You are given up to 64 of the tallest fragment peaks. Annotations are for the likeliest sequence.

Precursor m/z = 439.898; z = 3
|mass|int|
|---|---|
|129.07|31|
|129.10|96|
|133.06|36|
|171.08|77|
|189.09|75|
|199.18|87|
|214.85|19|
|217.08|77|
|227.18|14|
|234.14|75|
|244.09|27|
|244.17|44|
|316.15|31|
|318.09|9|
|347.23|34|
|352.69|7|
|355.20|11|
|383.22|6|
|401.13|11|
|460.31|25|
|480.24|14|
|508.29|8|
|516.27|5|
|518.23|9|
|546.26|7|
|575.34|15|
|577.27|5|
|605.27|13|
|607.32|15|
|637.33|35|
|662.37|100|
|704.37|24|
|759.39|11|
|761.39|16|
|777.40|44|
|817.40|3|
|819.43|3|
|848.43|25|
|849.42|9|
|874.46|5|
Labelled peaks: 129.10 (y1-H2O); 199.18 (a2); 244.17 (y2); 848.43 (y8); 704.37 (y6); 761.39 (y7); 607.32 (y5); 227.18 (b2); 480.24 (y9-NH3++); 355.20 (y3-H2O); 352.69 (y6++); 546.26 (y10++)
Candidate peptides: {"LIDQSGPPHEPK": "almost certain, 99%"}
Elemental formula: C58H92N16O19
Theoretical neutral mass: 1316.6725 Da
Share of listed intensity explained: 31%
Protein: Double-stranded RNA-specific adenosine deaminase (Adar, Q99MU3)
Organism: Mus musculus

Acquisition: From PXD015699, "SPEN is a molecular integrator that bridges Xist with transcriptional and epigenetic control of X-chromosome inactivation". The sample was prepared from Mus musculus. Peptides were produced with trypsin as the protease. For these measurements the instrument was Q Exactive HF-X and fragmentation was done by HCD.